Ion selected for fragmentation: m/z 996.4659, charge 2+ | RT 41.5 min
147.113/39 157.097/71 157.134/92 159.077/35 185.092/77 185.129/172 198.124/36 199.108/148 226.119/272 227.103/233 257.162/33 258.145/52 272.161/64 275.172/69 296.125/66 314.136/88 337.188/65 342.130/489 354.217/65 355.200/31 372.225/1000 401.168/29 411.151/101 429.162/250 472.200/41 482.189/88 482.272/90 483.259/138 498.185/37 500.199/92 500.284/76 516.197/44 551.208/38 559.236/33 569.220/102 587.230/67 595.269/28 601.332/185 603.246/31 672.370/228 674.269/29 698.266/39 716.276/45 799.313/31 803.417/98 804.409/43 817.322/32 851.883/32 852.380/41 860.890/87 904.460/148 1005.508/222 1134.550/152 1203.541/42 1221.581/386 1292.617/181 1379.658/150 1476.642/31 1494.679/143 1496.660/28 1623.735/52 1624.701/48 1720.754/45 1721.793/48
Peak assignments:
* 147.113 = y1
* 157.097 = int(SP-CO)
* 157.134 = a2
* 159.077 = int(AS)
* 185.092 = int(SP)
* 185.129 = b2
* 198.124 = int(QP-CO)
* 199.108 = int(PE-CO)
* 226.119 = int(QP)
* 227.103 = int(PE)
* 257.162 = y2-H2O
* 258.145 = y2-NH3
* 272.161 = b3
* 275.172 = y2
* 296.125 = int(SPE-H2O)
* 314.136 = int(SPE)
* 342.130 = int(PED)
* 354.217 = y3-H2O
* 355.200 = y3-NH3
* 372.225 = y3
* 429.162 = int(SPED)
* 482.272 = y4-H2O
* 483.259 = y4-NH3
* 500.199 = int(PEDSA)
* 500.284 = y4
* 587.230 = int(PEDSAS)
* 595.269 = b6-H2O
* 601.332 = y5
* 672.370 = y6
* 803.417 = y7
* 851.883 = y16-H2O++
* 852.380 = y16-NH3++
* 860.890 = y16++
* 904.460 = y8
* 1005.508 = y9
* 1134.550 = y10
* 1221.581 = y11
* 1292.617 = y12
* 1379.658 = y13
* 1494.679 = y14
* 1623.735 = y15
First choice: LASPEDSASETTMATQPQK
Estimated confidence: confident
Formula: C81H134N22O34S | Theoretical neutral mass: 1990.9154 Da | Precursor error: +1.0 ppm | Bond coverage: 17 of 18 | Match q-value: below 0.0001 | From protein: GAP45 (BN1205_064420, A0A0F7V9A2) | Position in protein: 161-179 | Taxon: Toxoplasma gondii | Precursor neutral mass: 1990.917 Da | Residues whose order the peaks leave open: L1-A2

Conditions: The sample derives from Toxoplasma gondii RH. Tachyzoites grown in HFF with 160 µM biotin for 18 h, lysed in RIPA; streptavidin magnetic bead capture, stringent washes, on-bead trypsin digestion; nanoLC-MS/MS on CSH C18 (2 h gradient), Q Exactive HF. Conditions of this sample: strain: RH; material: tachyzoites (purified from human foreskin fibroblasts); treatment: biotin 160 µM; time: 18 h; medium: D10 medium on human foreskin fibroblasts; extract: streptavidin pull-down of biotinylated proteins, on-bead trypsin digest. Digestion of the proteins employed trypsin.